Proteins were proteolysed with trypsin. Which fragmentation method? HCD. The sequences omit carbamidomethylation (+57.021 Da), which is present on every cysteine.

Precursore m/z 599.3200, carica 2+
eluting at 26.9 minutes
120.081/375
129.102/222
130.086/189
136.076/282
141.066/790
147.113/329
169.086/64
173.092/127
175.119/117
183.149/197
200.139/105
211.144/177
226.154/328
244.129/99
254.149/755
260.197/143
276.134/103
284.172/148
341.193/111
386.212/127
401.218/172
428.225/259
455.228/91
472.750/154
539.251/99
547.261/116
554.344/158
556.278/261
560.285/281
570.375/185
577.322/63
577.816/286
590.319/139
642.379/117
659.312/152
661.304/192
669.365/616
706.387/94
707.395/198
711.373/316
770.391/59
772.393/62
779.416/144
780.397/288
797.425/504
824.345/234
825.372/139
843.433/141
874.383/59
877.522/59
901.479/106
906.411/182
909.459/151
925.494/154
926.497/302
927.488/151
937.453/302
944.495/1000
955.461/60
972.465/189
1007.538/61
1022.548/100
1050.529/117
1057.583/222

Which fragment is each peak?
120.081 imm F; 129.102 y1-H2O; 130.086 y1-NH3; 141.066 b1; 147.113 y1; 226.154 a2; 254.149 b2; 276.134 FQ internal; 284.172 y2; 341.193 y3; 401.218 b3; 428.225 y4; 472.750 y8++; 556.278 y5; 590.319 precursor-H2O++; 669.365 y6; 779.416 y7-H2O; 780.397 y7-NH3; 797.425 y7; 944.495 y8; 1057.583 y9

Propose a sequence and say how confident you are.
[Carbamyl]-PLFQLQSGHK (confidence 99%)

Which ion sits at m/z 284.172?
That peak, m/z 284.172, is y2: the last 2 residues (HK), charge 1+.

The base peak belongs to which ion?
The signal at m/z 944.495 corresponds to y8, namely the last 8 residues (FQLQSGHK), charge 1+.